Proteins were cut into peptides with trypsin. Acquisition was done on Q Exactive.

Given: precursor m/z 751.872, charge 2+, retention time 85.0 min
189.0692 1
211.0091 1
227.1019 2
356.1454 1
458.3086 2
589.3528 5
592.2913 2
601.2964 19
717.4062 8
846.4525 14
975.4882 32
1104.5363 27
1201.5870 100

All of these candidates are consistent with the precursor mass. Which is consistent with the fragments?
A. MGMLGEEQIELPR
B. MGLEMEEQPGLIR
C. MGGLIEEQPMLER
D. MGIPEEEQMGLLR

D
Count of matched b and y ions: 1 for A, 4 for B, 2 for C and 9 for D.

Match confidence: 99%
Fragment assignments: 458.3086 (y4), 589.3528 (y5), 717.4062 (y6), 846.4525 (y7), 975.4882 (y8), 1104.5363 (y9), 1201.5870 (y10), 601.2964 (y10++), 189.0692 (b2), 592.2913 (y10-H2O++), 227.1019 (int PE), 356.1454 (int PEE)